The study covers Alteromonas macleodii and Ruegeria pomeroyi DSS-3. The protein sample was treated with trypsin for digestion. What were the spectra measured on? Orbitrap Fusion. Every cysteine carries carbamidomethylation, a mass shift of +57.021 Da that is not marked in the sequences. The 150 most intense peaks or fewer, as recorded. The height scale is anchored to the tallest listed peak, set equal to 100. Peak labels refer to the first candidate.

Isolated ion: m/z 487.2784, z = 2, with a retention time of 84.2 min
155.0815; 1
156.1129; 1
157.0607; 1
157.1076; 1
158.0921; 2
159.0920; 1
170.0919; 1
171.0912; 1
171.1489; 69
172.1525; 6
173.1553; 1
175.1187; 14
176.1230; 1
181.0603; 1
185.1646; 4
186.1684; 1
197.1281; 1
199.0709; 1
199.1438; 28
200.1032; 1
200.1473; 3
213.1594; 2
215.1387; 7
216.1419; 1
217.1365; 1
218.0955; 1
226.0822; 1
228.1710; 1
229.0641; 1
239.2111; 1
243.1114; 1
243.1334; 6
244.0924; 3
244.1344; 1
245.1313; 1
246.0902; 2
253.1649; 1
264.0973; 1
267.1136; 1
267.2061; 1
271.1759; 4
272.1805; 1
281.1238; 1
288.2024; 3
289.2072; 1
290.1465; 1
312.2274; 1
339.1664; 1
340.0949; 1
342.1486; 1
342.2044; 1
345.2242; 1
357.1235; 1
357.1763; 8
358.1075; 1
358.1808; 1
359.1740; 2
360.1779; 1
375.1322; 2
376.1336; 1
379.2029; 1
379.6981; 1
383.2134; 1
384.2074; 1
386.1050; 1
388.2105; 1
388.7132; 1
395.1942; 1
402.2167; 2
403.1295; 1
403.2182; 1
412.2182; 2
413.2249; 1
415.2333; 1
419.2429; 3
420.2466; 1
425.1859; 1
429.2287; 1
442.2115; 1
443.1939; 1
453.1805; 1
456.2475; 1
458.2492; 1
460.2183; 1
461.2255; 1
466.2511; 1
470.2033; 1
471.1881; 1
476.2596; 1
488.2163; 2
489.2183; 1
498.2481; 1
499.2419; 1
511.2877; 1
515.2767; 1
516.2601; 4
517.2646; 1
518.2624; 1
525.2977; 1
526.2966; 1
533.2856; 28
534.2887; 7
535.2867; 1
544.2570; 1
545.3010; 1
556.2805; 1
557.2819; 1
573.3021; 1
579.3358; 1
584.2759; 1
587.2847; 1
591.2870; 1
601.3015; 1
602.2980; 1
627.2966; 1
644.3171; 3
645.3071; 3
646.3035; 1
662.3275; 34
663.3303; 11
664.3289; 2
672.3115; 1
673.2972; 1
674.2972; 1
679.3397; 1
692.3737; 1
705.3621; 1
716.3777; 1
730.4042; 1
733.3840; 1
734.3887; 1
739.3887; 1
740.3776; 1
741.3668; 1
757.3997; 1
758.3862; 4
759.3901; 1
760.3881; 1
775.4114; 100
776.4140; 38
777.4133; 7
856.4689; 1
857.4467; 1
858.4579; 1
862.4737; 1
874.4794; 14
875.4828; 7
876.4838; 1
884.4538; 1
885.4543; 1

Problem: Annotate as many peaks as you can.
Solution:
- 175.1187: y1
- 288.2024: y2
- 419.2429: y3
- 533.2856: y4
- 662.3275: y5
- 775.4114: y6
- 388.2105: y6^2
- 874.4794: y7
- 199.1438: b2
- 312.2274: b3
- 157.1076: y1-H2O
- 158.0921: y1-NH3
- 271.1759: y2-NH3
- 402.2167: y3-NH3
- 515.2767: y4-H2O
- 516.2601: y4-NH3
- 644.3171: y5-H2O
- 645.3071: y5-NH3
- 757.3997: y6-H2O
- 758.3862: y6-NH3
- 379.2029: y6-H2O^2
- 379.6981: y6-NH3^2
- 856.4689: y7-H2O
- 857.4467: y7-NH3
- 429.2287: y7-NH3^2
- 171.1489: a2
- 185.1646: int. VL-CO
- 213.1594: int. VL
- 215.1387: int. LE-CO
- 217.1365: int. ML-CO
- 218.0955: int. NM-CO
- 226.0822: int. EN-H2O
- 243.1334: int. LE
- 244.0924: int. EN
- 245.1313: int. ML
- 246.0902: int. NM
- 339.1664: int. LEN-H2O
- 342.2044: int. VLE
- 357.1235: int. ENM-H2O
- 357.1763: int. LEN
- 359.1740: int. NML
- 375.1322: int. ENM
- 456.2475: int. VLEN
- 488.2163: int. LENM
- 172.1525: a2 iso1
- 173.1553: a2 iso2
- 176.1230: y1 iso1
- 186.1684: int. VL-CO iso1
- 200.1473: b2 iso1
- 216.1419: int. LE-CO iso1
- 244.1344: int. LE iso1
- 272.1805: y2-NH3 iso1
- 289.2072: y2 iso1
- 358.1808: int. LEN iso1
- 360.1779: int. NML iso1
- 376.1336: int. ENM iso1
- 388.7132: y6^2 iso1
- 403.2182: y3-NH3 iso1
- 420.2466: y3 iso1
- 489.2183: int. LENM iso1
- 517.2646: y4-NH3 iso1
- 534.2887: y4 iso1
- 663.3303: y5 iso1
- 664.3289: y5 iso2
- 759.3901: y6-NH3 iso1
- 760.3881: y6-NH3 iso2
- 776.4140: y6 iso1
- 777.4133: y6 iso2
- 875.4828: y7 iso1
- 876.4838: y7 iso2

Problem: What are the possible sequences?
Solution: VVLENMLR
Certainty: 0.99

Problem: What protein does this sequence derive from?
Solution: Aconitate hydratase (acnA, Q5LR20, Ruegeria pomeroyi), residues 48 to 55.

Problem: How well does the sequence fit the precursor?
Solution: The deviation from the calculated m/z of 487.2786 is -0.4 ppm.

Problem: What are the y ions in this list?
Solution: y1, y2, y3, y4, y5, y6 and y7.